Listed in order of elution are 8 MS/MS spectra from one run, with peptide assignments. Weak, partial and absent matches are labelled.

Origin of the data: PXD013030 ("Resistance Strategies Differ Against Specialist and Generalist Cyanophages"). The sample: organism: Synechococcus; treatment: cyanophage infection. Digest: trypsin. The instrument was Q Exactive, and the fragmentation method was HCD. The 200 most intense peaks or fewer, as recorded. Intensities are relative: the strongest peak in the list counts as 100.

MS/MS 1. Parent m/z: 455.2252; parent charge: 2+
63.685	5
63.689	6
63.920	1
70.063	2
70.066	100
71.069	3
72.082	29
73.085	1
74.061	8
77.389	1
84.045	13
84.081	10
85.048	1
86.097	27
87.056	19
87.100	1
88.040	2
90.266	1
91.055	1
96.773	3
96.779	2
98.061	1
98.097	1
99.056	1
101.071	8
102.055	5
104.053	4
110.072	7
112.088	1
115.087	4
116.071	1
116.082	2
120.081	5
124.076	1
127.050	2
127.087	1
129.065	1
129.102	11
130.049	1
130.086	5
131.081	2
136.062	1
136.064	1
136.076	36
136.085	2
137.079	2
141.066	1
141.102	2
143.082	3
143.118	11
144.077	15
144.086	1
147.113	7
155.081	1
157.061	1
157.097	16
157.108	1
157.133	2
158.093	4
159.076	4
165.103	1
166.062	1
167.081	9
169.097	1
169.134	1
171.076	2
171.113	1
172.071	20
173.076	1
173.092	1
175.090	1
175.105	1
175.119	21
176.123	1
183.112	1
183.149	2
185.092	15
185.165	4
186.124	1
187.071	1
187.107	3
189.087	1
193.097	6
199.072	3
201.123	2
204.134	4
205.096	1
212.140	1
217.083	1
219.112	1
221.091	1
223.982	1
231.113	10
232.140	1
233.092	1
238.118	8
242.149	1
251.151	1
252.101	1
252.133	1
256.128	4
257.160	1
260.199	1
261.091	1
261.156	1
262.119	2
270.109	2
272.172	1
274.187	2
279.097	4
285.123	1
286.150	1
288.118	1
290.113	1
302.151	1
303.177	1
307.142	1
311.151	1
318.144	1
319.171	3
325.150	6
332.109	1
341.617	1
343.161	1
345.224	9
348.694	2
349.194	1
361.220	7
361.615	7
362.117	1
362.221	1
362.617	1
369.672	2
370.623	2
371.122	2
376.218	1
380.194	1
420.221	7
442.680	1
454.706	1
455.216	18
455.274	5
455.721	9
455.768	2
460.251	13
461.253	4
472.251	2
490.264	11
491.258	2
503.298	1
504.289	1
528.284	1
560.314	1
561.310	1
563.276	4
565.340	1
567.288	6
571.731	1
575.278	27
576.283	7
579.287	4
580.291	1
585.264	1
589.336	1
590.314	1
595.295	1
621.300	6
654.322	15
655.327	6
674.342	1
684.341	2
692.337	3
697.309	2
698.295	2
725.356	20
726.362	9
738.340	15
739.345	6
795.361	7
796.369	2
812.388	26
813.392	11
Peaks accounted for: y1 175.119 | y2 232.140 | y3 319.171 | y4 420.221 | y5 567.288 | y6 654.322 | y7 725.356 | y8 812.388 | b2 185.092 | b3 256.128 | b4 343.161 | y1-H2O 157.108 | y1-NH3 158.093 | y8-NH3 795.361 | b2-H2O 167.081 | b3-H2O 238.118 | b4-H2O 325.150 | a2 157.097 | immonium P 70.066 | immonium T 74.061 | immonium R-NH3 112.088 | immonium F 120.081 | immonium P isotope 71.069 | y1 isotope 176.123 | y6 isotope 655.327 | y7 isotope 726.362 | y8-NH3 isotope 796.369 | y8 isotope 813.392
Best candidate: PSASFTSGR (confident)

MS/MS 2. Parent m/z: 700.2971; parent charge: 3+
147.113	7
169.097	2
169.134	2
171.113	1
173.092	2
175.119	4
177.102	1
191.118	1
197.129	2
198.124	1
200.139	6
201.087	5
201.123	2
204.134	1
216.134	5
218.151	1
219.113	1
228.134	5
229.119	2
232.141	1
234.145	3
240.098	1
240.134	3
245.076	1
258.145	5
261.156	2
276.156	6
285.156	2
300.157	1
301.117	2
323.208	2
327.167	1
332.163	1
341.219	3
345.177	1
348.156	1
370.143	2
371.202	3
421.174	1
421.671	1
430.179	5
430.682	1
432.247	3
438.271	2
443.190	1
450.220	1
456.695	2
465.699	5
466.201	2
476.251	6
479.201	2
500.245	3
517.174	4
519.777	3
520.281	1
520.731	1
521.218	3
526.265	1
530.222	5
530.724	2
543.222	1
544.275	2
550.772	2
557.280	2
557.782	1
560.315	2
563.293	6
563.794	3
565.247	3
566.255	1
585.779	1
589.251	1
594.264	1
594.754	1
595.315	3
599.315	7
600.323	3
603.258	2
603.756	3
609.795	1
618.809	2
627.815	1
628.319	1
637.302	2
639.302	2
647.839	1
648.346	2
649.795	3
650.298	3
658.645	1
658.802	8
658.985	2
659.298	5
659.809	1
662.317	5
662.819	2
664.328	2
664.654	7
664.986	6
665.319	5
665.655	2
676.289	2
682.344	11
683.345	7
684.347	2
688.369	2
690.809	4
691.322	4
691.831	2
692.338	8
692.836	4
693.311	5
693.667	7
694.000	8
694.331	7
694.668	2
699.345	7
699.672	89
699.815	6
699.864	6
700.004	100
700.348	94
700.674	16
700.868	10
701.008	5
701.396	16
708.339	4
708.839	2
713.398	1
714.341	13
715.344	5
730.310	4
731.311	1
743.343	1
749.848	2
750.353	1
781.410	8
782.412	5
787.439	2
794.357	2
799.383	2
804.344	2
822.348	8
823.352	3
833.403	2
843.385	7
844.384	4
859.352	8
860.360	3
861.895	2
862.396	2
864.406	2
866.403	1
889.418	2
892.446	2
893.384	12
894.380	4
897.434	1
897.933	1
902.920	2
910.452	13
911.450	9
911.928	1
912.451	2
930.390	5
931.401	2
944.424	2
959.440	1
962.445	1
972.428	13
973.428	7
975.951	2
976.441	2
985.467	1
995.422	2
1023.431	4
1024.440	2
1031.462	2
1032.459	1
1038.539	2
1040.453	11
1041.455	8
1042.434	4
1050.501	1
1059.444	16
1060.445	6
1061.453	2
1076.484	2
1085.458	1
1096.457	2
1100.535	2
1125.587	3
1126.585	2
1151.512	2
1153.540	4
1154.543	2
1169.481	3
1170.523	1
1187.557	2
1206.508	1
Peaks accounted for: y1 147.113 | y2 234.145 | y4 450.220 | y5 565.247 | y6 693.311 | y7 822.348 | y8 893.384 | y9 1040.453 | y9(2+) 520.731 | b7 730.310 | b8 859.352 | b8(2+) 430.179 | b9 930.390 | b9(2+) 465.699 | b10(2+) 530.222 | b11 1206.508 | b11(2+) 603.756 | y2-H2O 216.134 | y3-H2O 345.177 | y3-H2O(2+) 173.092 | y7-H2O 804.344 | y9-NH3 1023.431 | b8-H2O(2+) 421.174 | b9-H2O(2+) 456.695 | b10-H2O(2+) 521.218 | b11-H2O(2+) 594.754 | int. AEF 348.156 | b8(2+) isotope 430.682 | b9(2+) isotope 466.201 | b10(2+) isotope 530.724 | y5 isotope 566.255 | b7 isotope 731.311 | y7 isotope 823.352 | b8 isotope 860.360 | y8 isotope 894.380 | b9 isotope 931.401 | y9-NH3 isotope 1024.440 | y9 isotope 1041.455
Best candidate: QDRDSGAEAEFAEQS[Formyl]SESK (possible) or QDRDSGAEAEFAEQSS[Formyl]ESK (possible)

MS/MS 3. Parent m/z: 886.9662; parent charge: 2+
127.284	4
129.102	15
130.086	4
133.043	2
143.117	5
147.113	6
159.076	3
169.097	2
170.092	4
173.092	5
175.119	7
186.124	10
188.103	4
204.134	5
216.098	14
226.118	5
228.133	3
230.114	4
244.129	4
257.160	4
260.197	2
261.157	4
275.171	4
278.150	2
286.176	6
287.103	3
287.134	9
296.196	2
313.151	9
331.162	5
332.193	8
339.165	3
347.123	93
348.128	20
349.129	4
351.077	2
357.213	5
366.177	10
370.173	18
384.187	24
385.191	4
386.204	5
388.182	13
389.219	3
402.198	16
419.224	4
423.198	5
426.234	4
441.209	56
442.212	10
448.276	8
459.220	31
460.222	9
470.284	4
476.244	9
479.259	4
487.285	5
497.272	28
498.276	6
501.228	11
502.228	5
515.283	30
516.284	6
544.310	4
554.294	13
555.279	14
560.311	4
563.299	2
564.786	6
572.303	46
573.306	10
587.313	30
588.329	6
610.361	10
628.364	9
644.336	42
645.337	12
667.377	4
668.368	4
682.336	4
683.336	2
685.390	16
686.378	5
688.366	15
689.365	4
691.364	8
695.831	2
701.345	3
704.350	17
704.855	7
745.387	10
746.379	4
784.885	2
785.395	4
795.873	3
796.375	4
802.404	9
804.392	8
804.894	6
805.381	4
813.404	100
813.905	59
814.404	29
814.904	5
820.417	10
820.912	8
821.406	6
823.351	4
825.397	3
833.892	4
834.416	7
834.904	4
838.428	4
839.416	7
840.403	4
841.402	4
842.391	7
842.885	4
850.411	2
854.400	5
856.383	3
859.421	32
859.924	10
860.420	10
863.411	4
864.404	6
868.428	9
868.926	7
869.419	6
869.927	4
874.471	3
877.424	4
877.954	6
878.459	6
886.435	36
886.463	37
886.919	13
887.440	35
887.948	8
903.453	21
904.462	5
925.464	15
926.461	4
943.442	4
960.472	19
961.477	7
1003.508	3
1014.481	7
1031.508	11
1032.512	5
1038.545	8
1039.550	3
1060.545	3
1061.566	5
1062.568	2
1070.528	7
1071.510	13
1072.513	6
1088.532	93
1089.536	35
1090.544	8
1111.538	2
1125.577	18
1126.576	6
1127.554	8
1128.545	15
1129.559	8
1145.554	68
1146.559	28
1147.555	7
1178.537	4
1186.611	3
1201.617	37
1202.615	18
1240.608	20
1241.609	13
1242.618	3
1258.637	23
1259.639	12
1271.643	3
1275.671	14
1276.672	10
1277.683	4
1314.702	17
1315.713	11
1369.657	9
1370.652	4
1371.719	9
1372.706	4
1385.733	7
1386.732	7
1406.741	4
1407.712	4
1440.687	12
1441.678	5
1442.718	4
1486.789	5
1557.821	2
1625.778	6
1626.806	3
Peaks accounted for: none made
Best candidate: not identified

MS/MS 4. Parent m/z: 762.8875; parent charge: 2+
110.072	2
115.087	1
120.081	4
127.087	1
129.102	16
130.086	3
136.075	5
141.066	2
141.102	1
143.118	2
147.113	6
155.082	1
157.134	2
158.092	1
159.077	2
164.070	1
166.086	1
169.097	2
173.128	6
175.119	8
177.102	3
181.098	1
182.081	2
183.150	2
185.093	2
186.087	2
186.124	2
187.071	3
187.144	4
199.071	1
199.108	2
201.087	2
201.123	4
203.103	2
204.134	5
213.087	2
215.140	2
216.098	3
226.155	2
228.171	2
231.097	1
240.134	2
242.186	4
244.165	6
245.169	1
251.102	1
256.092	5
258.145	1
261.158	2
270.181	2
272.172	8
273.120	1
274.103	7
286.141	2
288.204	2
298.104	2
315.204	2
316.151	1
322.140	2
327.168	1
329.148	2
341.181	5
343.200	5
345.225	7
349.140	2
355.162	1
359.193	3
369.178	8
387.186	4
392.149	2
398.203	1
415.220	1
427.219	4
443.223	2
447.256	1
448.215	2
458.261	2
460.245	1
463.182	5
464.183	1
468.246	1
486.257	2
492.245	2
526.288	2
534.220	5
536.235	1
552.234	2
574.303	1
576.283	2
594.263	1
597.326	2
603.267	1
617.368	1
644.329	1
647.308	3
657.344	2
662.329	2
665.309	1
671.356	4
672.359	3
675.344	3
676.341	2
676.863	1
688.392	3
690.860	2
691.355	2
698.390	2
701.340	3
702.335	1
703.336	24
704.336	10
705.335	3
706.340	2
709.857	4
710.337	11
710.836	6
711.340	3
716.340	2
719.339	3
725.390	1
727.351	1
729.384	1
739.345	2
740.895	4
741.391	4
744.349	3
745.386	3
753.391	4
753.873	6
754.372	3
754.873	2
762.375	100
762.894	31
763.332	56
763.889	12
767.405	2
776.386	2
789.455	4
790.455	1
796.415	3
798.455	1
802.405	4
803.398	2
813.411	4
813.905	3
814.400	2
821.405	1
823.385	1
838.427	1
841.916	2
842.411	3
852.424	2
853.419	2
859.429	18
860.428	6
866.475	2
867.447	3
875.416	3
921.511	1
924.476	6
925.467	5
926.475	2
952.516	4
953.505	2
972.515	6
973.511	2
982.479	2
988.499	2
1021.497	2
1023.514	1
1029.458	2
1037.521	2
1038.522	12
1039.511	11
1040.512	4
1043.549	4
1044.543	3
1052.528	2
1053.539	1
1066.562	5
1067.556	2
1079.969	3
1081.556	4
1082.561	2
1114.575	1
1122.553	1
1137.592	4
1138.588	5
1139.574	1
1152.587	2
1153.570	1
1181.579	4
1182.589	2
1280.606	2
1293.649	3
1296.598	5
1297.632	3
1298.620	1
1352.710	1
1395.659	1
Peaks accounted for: y1 147.113 | y5 447.256 | y7 617.368 | y8 688.392 | y9 789.455 | y10 952.516 | y11 1081.556 | y12 1152.587 | b3 258.145 | b5 443.223 | y1-H2O 129.102 | y1-NH3 130.086 | y2-NH3 201.123 | y10-NH3(2+) 468.246 | b2-H2O 169.097 | b3-H2O 240.134 | b4-NH3 355.162 | prec-H2O(2+) 753.391 | prec-NH3(2+) 753.873 | immonium Y 136.075 | prec-NH3(2+) isotope 754.372 | prec-NH3(2+) 2nd isotope 754.873 | y9 isotope 790.455 | y11 isotope 1082.561
Best candidate: VSANAEYTAAVTGAAK as its M+1 isotope (likely)

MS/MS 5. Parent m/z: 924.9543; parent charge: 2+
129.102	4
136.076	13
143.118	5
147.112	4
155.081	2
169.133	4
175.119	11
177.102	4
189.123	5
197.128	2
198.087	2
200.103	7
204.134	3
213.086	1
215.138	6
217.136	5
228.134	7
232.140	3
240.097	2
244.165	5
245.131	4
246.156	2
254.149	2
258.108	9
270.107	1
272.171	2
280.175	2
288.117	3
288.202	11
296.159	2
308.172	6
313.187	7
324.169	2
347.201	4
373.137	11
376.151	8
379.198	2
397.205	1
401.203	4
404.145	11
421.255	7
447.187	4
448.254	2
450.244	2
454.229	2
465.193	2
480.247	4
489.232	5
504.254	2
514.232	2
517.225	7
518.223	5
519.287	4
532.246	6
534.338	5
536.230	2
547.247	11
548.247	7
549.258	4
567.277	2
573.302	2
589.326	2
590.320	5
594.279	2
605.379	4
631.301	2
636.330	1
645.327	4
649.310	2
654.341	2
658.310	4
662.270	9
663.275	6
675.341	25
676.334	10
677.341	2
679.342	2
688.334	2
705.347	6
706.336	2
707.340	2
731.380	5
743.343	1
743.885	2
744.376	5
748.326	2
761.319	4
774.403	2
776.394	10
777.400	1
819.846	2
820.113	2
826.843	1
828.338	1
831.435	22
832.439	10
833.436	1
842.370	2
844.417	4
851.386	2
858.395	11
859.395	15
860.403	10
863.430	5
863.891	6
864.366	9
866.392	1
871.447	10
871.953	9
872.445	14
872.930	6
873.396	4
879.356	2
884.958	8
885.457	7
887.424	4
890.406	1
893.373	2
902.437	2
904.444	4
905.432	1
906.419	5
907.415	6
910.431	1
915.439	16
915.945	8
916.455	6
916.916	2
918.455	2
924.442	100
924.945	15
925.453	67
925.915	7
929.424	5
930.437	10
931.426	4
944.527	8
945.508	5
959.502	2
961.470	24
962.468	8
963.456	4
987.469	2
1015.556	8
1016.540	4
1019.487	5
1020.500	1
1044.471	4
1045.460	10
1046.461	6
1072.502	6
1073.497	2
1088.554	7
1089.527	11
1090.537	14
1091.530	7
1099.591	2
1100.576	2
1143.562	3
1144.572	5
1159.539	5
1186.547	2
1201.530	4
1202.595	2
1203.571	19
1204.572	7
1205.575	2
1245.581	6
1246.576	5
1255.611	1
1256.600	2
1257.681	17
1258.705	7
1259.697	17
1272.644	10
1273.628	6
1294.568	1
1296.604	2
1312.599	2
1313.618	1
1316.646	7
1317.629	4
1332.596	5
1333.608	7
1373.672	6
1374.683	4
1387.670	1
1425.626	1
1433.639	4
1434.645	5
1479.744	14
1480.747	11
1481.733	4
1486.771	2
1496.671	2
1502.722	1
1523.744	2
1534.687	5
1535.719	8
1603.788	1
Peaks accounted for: y1 175.119 | y2 246.156 | y3 347.201 | y4 448.254 | y5 519.287 | y6 590.320 | y7 705.347 | y8 776.394 | y9 904.444 | y10 961.470 | y11 1089.527 | y12 1203.571 | y13 1316.646 | y14 1387.670 | y15 1502.722 | y16 1603.788 | b2 245.131 | b5 532.246 | b6 645.327 | b8 887.424 | b10 1072.502 | b11 1143.562 | y6-NH3 573.302 | y7-NH3 688.334 | y12-NH3 1186.547 | y15-NH3(2+) 743.343 | y17-NH3(2+) 859.395 | b5-H2O 514.232 | b13-NH3 1312.599 | a2 217.136 | prec-H2O(2+) 915.439 | prec(2+) 924.442 | int. ADA 258.108 | int. TDA-H2O 270.107 | int. TDA 288.117 | int. TDAL 401.203 | y8 isotope 777.400 | prec-H2O(2+) isotope 915.945 | prec(2+) isotope 924.945 | y10 isotope 962.468 | b10 isotope 1073.497 | y11 isotope 1090.537 | b11 isotope 1144.572 | y12 isotope 1204.572 | y12 2nd isotope 1205.575
Best candidate: LMTDALNQGQADAATTAR as its M+1 isotope (confident)

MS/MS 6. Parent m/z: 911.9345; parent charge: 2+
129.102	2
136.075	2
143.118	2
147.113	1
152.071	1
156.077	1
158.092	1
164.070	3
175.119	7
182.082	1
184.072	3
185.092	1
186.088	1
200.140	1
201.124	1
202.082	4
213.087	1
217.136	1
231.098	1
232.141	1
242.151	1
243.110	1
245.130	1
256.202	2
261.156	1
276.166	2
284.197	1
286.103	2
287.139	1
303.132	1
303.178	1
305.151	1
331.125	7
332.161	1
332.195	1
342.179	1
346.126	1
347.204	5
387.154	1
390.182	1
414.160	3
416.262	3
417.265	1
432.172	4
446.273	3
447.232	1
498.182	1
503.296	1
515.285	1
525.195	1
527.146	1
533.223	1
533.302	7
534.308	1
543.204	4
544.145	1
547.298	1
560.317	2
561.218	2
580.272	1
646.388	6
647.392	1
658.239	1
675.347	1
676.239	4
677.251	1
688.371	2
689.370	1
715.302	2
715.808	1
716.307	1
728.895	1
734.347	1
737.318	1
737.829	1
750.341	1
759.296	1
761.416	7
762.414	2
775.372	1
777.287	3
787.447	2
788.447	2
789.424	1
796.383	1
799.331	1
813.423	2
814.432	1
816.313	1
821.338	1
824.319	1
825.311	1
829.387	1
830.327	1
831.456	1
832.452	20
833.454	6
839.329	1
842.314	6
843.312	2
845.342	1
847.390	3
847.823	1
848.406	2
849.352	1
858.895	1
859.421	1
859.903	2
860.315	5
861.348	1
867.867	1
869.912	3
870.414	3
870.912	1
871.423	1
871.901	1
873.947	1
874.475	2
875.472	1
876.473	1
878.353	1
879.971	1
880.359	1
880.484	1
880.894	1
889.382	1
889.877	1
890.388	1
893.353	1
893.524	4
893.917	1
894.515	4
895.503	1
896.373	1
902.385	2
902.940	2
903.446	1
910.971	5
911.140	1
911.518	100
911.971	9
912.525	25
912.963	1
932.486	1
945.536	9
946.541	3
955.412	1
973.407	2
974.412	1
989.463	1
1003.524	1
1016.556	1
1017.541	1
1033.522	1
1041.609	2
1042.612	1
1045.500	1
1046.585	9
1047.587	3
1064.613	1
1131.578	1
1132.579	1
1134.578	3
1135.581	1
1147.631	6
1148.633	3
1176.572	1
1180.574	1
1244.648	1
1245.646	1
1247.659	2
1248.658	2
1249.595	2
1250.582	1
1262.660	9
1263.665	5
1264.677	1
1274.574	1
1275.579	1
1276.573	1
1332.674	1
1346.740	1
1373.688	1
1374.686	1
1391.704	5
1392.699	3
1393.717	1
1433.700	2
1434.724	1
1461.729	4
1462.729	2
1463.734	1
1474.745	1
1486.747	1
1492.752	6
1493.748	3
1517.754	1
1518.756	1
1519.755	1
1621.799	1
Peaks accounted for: y1 175.119 | y2 276.166 | y3 347.204 | y4 446.273 | y5 533.302 | y6 646.388 | y7 761.416 | y8 832.452 | y9 945.536 | y10 1046.585 | y11 1147.631 | y12 1262.660 | y13 1391.704 | y14 1492.752 | y15 1621.799 | b2 202.082 | b3 331.125 | b4 432.172 | b5 561.218 | b6 676.239 | b7 777.287 | y1-NH3 158.092 | y12-H2O 1244.648 | y13-H2O 1373.688 | y14-H2O 1474.745 | b2-H2O 184.072 | b4-H2O 414.160 | b5-H2O 543.204 | b9-H2O 973.407 | a3 303.132 | a5 533.223 | prec-H2O(2+) 902.940 | int. LS 201.124 | int. ET-H2O 213.087 | int. ET 231.098 | int. TED 346.126 | y5 isotope 534.308 | y6 isotope 647.392 | y7 isotope 762.414 | y8 isotope 833.454 | prec-H2O(2+) isotope 903.446 | y9 isotope 946.541 | b9-H2O isotope 974.412 | y10 isotope 1047.587 | y11 isotope 1148.633 | y12-H2O isotope 1245.646 | y12 isotope 1263.665 | y12 2nd isotope 1264.677 | y13-H2O isotope 1374.686 | y13 isotope 1392.699 | y14 isotope 1493.748
Best candidate: [Carbamidomethyl]-SGETEDTTIADLSVATR (likely)

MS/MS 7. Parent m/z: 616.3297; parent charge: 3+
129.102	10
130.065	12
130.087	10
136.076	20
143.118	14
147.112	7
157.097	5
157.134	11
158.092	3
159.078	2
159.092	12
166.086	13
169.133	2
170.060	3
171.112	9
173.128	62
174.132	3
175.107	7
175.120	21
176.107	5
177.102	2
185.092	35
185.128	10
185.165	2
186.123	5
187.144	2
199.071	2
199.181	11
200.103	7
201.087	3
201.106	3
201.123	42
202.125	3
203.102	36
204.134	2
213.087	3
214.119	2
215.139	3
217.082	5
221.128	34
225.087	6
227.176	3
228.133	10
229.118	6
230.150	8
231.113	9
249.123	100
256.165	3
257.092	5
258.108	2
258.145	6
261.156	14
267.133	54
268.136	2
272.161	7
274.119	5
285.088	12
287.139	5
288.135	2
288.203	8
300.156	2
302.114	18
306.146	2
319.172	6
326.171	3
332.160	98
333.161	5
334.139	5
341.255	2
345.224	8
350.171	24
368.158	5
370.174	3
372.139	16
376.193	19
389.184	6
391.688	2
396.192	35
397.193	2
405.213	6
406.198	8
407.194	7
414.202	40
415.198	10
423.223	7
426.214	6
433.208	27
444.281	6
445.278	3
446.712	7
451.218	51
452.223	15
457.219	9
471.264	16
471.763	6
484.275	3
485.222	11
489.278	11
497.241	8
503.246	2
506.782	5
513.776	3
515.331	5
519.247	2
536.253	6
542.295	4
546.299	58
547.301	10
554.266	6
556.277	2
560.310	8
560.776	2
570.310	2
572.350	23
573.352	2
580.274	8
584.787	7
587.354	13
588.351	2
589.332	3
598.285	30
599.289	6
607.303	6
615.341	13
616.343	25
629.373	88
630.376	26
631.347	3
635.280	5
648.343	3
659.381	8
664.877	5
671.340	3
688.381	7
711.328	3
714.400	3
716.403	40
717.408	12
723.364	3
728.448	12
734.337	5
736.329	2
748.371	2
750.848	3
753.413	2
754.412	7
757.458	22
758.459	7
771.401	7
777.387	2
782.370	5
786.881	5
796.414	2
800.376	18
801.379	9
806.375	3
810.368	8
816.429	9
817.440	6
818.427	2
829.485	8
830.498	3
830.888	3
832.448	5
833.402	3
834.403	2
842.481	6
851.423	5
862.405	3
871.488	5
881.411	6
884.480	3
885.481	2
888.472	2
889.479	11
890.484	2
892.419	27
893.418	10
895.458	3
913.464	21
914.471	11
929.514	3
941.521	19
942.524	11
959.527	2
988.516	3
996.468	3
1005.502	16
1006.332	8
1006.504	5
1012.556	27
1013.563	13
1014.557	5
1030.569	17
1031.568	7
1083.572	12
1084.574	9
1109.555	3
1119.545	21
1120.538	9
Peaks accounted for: y1 175.120 | y2 288.203 | y3 345.224 | y5 515.331 | y6 572.350 | y7 629.373 | y8 728.448 | y9 842.481 | b2 201.123 | b3 258.145 | b6 648.343 | b7 777.387 | b8 892.419 | b8(2+) 446.712 | b9 1005.502 | b10 1119.545 | y1-NH3 158.092 | a2 173.128 | a3 230.150 | int. VGG 214.119 | int. GGL 228.133 | int. PVE 326.171 | a2 isotope 174.132 | b2 isotope 202.125 | y6 isotope 573.352 | y7 isotope 630.376 | b8 isotope 893.418 | b9 isotope 1006.504
Best candidate: SLGH[Carbamidomethyl]PVEDLNVGGGLGIR (unlikely) or [Carbamidomethyl]-SLGHPVEDLNVGGGLGIR (unlikely) or SLGHPVED[Carbamidomethyl]LNVGGGLGIR (unlikely) or SLGHPVE[Carbamidomethyl]DLNVGGGLGIR (unlikely)

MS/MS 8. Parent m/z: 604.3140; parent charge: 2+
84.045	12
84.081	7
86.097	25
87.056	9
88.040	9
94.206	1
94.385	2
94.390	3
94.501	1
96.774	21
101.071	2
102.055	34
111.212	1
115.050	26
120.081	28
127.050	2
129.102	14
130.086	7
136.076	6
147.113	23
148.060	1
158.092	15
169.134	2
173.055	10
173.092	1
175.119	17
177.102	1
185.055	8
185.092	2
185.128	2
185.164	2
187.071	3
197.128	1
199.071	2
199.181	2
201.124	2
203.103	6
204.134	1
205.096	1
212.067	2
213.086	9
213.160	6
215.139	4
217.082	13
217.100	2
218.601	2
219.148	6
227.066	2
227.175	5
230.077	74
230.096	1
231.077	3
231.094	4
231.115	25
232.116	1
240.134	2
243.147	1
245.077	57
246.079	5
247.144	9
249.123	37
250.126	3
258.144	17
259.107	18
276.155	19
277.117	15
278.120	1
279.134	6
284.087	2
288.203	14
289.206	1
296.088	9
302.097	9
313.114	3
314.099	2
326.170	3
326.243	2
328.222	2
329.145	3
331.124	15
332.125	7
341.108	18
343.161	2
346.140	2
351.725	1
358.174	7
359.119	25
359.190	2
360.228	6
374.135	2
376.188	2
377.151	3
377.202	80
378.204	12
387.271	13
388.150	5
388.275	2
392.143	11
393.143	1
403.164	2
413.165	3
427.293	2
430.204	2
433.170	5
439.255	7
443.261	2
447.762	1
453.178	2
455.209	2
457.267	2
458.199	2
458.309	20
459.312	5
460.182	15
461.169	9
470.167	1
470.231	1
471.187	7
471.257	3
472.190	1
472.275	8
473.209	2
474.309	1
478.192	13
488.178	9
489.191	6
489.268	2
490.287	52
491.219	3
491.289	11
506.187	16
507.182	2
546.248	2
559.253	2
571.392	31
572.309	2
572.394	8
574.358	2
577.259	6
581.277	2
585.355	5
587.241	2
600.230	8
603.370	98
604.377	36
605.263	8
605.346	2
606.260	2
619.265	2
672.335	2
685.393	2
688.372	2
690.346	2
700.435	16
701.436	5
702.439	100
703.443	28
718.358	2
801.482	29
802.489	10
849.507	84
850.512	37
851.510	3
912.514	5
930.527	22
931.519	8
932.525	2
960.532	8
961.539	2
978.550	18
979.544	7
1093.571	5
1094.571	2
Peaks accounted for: y1 147.113 | y2 276.155 | y3 377.202 | y4 490.287 | y6 702.439 | y6(2+) 351.725 | y7 849.507 | y8 978.550 | y9 1093.571 | b2 115.050 | b3 230.077 | b4 359.119 | b5 506.187 | y1-H2O 129.102 | y1-NH3 130.086 | y2-H2O 258.144 | y3-H2O 359.190 | y4-H2O 472.275 | y5-H2O 585.355 | y8-H2O 960.532 | b3-H2O 212.067 | b4-H2O 341.108 | b5-H2O 488.178 | b6-H2O 587.241 | a2 87.056 | a4 331.124 | a5 478.192 | int. GD 173.055 | int. VL-CO 185.164 | int. LT-H2O 197.128 | int. LL-CO 199.181 | int. VL 213.160 | int. LT 215.139 | int. DE-CO 217.082 | int. FV-CO 219.148 | int. DE-H2O 227.066 | int. LL 227.175 | int. DE 245.077 | int. FV 247.144 | int. EF-CO 249.123 | int. EF-H2O 259.107 | int. EF 277.117 | int. GDE-H2O 284.087 | int. GDE 302.097 | int. VLL 326.243 | int. LLT 328.222 | int. EFV-H2O 358.174 | int. FVL 360.228 | int. DEF-H2O 374.135 | int. EFV 376.188 | int. DEF 392.143 | int. VLLT 427.293 | int. LLTE 457.267 | int. EFVL 489.268 | immonium E-H2O 84.045 | immonium K-NH3 84.081 | immonium L/I 86.097 | immonium D 88.040 | immonium E 102.055 | immonium F 120.081 | int. DE isotope 246.079 | int. EF-CO isotope 250.126 | int. EF isotope 278.120 | a4 isotope 332.125 | y3 isotope 378.204 | int. DEF isotope 393.143 | y4 isotope 491.289 | y6 isotope 703.443 | y7 isotope 850.512 | y7 2nd isotope 851.510 | y8-H2O isotope 961.539 | y9 isotope 1094.571
Best candidate: GGDEFVLLTEK (confident)